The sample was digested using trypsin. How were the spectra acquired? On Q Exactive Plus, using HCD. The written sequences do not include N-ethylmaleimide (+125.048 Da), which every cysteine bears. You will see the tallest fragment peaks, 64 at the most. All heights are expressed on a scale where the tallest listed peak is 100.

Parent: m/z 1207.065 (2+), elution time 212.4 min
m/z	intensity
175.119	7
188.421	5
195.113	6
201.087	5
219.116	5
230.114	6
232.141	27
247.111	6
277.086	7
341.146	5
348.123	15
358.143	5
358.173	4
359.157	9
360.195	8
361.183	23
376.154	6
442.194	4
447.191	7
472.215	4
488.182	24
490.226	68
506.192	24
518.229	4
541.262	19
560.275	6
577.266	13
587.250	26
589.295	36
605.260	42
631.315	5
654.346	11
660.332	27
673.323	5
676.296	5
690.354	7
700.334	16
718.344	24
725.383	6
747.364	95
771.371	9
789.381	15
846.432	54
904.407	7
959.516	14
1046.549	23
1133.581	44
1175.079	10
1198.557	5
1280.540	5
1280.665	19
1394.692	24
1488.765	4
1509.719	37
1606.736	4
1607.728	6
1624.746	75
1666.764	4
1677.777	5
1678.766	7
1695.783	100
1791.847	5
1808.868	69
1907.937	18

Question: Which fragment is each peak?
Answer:
| m/z | ion |
|---|---|
| 175.12 | y1 +R |
| 232.14 | y2 +G |
| 361.18 | y3 +E |
| 490.23 | y4 +E |
| 589.30 | y5 +V |
| 660.33 | y6 +A |
| 747.36 | y7 +S |
| 846.43 | y8 +V |
| 959.52 | y9 +I |
| 1046.55 | y10 +S |
| 1133.58 | y11 +S |
| 1394.69 | y13 +NF |
| 1509.72 | y14 +D |
| 1624.75 | y15 +D |
| 1695.78 | y16 +A |
| 1808.87 | y17 +L |
| 1907.94 | y18 +V |
| 230.11 | b3 +SAA |
| 359.16 | b4 +E |
| 506.19 | b5 +M[Oxidation] |
| 605.26 | b6 +V |
| 718.34 | b7 +L |
| 789.38 | b8 +A |
| 904.41 | b9 +D |
| 1280.54 | b12 +DNF |
| 1666.76 | b16 |
| 472.22 | y4-H2O |
| 1606.74 | y15-H2O |
| 1607.73 | y15-NH3 |
| 1677.78 | y16-H2O |
| 1678.77 | y16-NH3 |
| 1791.85 | y17-NH3 |
| 341.15 | b4-H2O |
| 442.19 | b5-CH4SO |
| 488.18 | b5-H2O |
| 541.26 | b6-CH4SO |
| 587.25 | b6-H2O |
| 654.35 | b7-CH4SO |
| 700.33 | b7-H2O |
| 725.38 | b8-CH4SO |
| 771.37 | b8-H2O |
| 577.27 | a6 |
| 690.35 | a7 |
| 1198.56 | precursor-NH3++ |
| 201.09 | int. AE |
| 219.12 | int. M[Oxidation]V-CO |
| 247.11 | int. M[Oxidation]V |
| 277.09 | int. EM[Oxidation] |
| 348.12 | int. AEM[Oxidation] |
| 358.14 | int. EM[Oxidation]V-H2O |
| 360.20 | int. M[Oxidation]VL |
| 376.15 | int. EM[Oxidation]V |
| 447.19 | int. AEM[Oxidation]V |

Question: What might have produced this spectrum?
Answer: SAAEM[Oxidation]VLADDNFSSIVSAVEEGR
Reliability: almost certain, 99%
Alternatives: -

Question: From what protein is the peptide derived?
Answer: Calcium-transporting ATPase sarcoplasmic/endoplasmic reticulum type (SERCA, P22700), residues 729 to 751.

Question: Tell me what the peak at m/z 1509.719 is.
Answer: m/z 1509.719 is identified as y14, representing the last 14 residues (DNFSSIVSAVEEGR), charge 1+.

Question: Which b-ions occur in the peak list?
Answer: b3, b4, b5, b6, b7, b8, b9, b12 and b16.